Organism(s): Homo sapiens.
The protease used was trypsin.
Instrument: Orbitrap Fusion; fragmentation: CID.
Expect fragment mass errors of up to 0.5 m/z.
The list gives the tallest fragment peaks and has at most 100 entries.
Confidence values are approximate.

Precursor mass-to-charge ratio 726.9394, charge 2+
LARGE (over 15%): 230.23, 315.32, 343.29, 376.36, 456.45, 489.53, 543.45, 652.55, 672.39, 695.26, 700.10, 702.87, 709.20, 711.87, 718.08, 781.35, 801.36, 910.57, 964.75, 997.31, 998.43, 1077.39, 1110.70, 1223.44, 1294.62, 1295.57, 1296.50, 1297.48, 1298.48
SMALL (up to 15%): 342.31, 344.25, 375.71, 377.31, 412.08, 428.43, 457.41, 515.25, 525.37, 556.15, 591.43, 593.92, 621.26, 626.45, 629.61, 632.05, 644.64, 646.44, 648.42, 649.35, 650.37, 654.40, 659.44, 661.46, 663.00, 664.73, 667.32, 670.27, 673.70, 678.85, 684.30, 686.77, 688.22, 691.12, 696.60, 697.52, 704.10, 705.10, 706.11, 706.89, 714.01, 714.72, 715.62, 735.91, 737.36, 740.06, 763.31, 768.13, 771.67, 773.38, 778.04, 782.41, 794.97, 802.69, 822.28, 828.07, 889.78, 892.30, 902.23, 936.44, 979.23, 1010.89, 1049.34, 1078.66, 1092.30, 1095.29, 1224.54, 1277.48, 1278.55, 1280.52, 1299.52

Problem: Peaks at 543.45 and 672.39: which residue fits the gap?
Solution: The separation is 128.94, consistent with glutamate (E) at residue mass 129.04.

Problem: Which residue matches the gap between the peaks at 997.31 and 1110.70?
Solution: Observed 113.39, residue mass 113.08, matched to leucine or isoleucine (L/I).

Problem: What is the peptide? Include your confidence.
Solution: [+229.1629]-IISEEYIK[+229.1629] [firm, 99%]

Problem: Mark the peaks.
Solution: 315.32 = a1; 343.29 = b1; 376.36 = y1; 377.31 = y1 13C; 428.43 = a2; 456.45 = b2; 457.41 = b2 13C; 489.53 = y2; 525.37 = b3-H2O; 543.45 = b3; 556.15 = y7++; 652.55 = y3; 654.40 = b4-H2O; 672.39 = b4; 718.08 = prec-H2O++; 781.35 = y4; 782.41 = y4 13C; 801.36 = b5; 910.57 = y5; 964.75 = b6; 997.31 = y6; 998.43 = y6 13C; 1110.70 = y7

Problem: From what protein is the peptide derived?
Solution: Archaemetzincin-2 (AMZ2, Q86W34), residues 102 to 109.